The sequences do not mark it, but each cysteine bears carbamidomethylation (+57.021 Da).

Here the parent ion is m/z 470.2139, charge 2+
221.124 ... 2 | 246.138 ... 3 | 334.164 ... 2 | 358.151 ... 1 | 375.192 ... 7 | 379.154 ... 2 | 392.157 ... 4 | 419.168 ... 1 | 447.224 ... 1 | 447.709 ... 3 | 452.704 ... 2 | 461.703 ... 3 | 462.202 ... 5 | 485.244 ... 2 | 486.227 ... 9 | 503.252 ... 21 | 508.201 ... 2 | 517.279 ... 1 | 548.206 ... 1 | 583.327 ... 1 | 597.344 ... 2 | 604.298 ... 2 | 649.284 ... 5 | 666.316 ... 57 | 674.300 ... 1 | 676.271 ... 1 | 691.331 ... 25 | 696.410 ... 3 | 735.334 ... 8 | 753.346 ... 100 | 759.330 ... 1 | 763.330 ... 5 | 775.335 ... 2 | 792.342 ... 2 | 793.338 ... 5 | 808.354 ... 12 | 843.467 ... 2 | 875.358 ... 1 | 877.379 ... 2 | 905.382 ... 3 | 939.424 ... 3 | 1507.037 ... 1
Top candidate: WSYQEAR
Confidence: 98%
Modifications: none
Explained intensity: 69%
Backbone bonds with an ion: 4 of 6
Observed mass: 938.413 Da
Peak labels: 375.192 is y3, 419.168 is b3-H2O, 461.703 is prec-NH3 2+, 485.244 is y4-H2O, 486.227 is y4-NH3, 503.252 is y4, 508.201 is SYQE internal, 548.206 is b4-NH3, 649.284 is y5-NH3, 666.316 is y5, 676.271 is b5-H2O, 735.334 is y6-H2O, 753.346 is y6

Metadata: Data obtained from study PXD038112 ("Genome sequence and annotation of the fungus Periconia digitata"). The sample is from Periconia digitata. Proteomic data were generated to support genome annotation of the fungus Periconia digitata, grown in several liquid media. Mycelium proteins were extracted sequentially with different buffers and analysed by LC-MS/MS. The sample: strain: Y3 (CNCM I-4278); material: mycelium. Digestion of the proteins employed trypsin. Run on timsTOF Pro.